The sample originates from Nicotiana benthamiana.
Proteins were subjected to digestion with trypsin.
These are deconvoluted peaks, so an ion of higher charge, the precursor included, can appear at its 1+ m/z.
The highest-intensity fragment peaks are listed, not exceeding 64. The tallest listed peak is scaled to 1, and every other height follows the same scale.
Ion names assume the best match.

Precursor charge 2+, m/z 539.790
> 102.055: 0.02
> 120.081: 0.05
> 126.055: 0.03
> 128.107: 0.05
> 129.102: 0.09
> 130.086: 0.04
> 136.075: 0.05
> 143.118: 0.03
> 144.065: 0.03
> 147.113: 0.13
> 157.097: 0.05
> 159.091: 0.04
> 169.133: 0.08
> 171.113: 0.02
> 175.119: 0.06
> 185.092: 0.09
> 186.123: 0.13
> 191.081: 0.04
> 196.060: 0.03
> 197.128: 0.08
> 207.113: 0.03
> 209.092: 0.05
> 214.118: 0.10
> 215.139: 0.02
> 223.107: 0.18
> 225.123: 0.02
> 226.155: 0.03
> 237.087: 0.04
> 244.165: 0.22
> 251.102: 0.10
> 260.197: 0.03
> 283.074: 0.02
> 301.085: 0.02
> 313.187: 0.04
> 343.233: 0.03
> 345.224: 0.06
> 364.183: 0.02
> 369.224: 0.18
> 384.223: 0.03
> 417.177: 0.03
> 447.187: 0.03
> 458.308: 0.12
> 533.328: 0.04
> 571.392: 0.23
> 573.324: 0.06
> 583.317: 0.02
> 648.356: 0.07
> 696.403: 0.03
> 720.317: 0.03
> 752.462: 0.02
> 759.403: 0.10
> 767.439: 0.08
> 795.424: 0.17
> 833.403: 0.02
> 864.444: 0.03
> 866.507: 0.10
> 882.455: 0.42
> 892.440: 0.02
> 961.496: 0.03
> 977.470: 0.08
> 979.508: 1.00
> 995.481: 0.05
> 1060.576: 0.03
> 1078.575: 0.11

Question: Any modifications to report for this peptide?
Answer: No, none to report.

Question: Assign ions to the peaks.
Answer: y1 +K (147.113), y2 +I (260.197), y5 +TTA (533.328), y6 +D (648.356), y7 +F (795.424), y8 +S (882.455), y9 +P (979.508), b2 +VP (197.128), y1-H2O (129.102), y1-NH3 (130.086), y8-H2O (864.444), y9-H2O (961.496), a2 (169.133), prec (1078.575), internal PS-CO (157.097), internal PS (185.092), internal PSFD (447.187), imm(F) (120.081)

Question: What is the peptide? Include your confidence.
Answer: VPSFDTTAIK
Conf.: high, 99%

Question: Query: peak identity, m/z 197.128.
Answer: m/z 197.128 is b2: the first 2 residues (VP), charge 1+.

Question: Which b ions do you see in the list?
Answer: b2.

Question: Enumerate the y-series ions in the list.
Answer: y1, y2, y5, y6, y7, y8 and y9.